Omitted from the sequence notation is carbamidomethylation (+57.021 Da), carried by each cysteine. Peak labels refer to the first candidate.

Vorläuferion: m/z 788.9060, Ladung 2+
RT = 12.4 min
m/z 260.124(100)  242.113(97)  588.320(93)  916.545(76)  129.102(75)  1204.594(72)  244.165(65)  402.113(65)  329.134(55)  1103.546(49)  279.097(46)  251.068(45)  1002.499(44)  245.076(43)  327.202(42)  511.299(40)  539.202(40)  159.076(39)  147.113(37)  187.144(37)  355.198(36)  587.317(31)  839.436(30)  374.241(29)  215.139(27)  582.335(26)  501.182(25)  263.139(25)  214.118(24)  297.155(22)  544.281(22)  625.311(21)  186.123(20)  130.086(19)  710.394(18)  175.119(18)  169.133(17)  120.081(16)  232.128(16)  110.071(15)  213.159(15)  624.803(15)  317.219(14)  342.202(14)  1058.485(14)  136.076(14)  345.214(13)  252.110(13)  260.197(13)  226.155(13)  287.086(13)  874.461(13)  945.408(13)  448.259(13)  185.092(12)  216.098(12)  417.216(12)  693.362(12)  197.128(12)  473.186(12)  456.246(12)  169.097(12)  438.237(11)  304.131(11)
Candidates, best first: unknown
Precursor neutral mass: 1575.797 Da

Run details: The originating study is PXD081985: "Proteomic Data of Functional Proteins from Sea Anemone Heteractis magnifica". Proteins of the sea anemone Heteractis magnifica tentacle and column were profiled by integrating transcriptome and shotgun proteomics to catalogue venom and functional protein families. This deposit holds tissue proteome runs; the tissues were compared descriptively. Experimental condition: organism: Heteractis magnifica; material: tentacle tissue. The digestion used trypsin. The instrument was Q Exactive, and the fragmentation method was HCD.